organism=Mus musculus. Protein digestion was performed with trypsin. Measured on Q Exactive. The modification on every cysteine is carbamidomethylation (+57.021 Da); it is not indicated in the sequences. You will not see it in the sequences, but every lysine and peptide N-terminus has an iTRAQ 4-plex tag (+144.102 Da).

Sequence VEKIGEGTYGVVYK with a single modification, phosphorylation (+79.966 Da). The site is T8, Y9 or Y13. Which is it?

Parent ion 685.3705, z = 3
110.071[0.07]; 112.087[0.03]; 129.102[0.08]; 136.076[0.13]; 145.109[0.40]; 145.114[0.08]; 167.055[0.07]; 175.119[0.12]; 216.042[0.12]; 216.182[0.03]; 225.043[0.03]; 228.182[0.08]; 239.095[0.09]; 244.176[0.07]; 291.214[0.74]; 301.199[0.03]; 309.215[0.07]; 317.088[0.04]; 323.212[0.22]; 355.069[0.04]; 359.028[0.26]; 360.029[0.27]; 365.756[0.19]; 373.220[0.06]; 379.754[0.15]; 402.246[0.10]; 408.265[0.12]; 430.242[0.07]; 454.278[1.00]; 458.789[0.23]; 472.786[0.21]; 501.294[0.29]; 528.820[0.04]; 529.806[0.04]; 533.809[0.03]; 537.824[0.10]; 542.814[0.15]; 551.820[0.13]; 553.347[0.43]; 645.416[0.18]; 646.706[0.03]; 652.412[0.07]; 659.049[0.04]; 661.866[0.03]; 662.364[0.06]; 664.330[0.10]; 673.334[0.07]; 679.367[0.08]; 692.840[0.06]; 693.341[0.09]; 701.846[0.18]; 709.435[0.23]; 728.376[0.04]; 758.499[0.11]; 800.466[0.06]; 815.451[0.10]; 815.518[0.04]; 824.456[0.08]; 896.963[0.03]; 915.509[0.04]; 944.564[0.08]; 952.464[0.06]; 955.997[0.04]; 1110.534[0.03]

Y9 is the modified position, so the peptide reads VEKIGEGTY[Phospho]GVVYK. Compatible with b(8)++ at 551.820 and y(6) at 952.464: Y9. Not compatible: T8. The observation of y(2) at 454.278, y(3) at 553.347 and y(5) at 709.435 is consistent with Y9 and inconsistent with Y13.

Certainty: confident
Explained peaks:
136.08  immonium Y
145.11  tag ion
216.04  immonium Y(ph)
216.18  a(1)
244.18  b(1)
291.21  y(1)
323.21  b(3)++
373.22  b(2)
379.75  b(4)++
402.25  int. EK
408.27  b(5)++
454.28  y(2)
472.79  b(6)++
501.29  b(7)++
542.81  b(8)-H2O++
551.82  b(8)++
553.35  y(3)
645.42  b(3)
652.41  y(4)
664.33  b(9)-H2O++
673.33  b(9)++
679.37  p-H2O+++
692.84  b(10)-H2O++
693.34  b(10)-H2O++ 13C
701.85  b(10)++
709.44  y(5)
758.50  b(4)
815.52  b(5)
896.96  y(13)-H2O++
944.56  b(6)
952.46  y(6)
1110.53  y(8)